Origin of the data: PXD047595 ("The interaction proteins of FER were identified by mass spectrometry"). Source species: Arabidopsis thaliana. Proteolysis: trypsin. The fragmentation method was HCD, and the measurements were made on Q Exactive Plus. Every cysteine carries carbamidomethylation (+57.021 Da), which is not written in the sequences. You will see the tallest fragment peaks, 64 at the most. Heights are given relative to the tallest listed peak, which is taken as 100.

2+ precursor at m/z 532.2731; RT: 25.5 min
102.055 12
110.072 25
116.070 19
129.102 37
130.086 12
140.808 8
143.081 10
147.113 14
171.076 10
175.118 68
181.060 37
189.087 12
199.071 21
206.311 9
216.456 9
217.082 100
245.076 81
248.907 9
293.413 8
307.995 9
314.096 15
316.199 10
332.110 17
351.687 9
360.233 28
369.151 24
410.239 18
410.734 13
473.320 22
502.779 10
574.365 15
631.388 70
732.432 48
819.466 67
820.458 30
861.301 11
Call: DESTGTIGKR (secure, 99%)
PTMs: none
Theoretical neutral mass: 1062.5306 Da
Bond coverage: 7 of 9
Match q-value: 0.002
Measured neutral mass: 1062.532 Da
Specificity: one end was not made by the enzyme
What each peak is:
102.055 12 (imm. E)
110.072 25 (unassigned)
116.070 19 (unassigned)
129.102 37 (unassigned)
130.086 12 (unassigned)
140.808 8 (unassigned)
143.081 10 (unassigned)
147.113 14 (unassigned)
171.076 10 (ST-H2O internal)
175.118 68 (y1)
181.060 37 (unassigned)
189.087 12 (ST internal)
199.071 21 (unassigned)
206.311 9 (unassigned)
216.456 9 (unassigned)
217.082 100 (a2)
245.076 81 (b2)
248.907 9 (unassigned)
293.413 8 (unassigned)
307.995 9 (unassigned)
314.096 15 (b3-H2O)
316.199 10 (y6 2+)
332.110 17 (b3)
351.687 9 (unassigned)
360.233 28 (y3)
369.151 24 (unassigned)
410.239 18 (y8 2+)
410.734 13 (unassigned)
473.320 22 (y4)
502.779 10 (unassigned)
574.365 15 (y5)
631.388 70 (y6)
732.432 48 (y7)
819.466 67 (y8)
820.458 30 (unassigned)
861.301 11 (unassigned)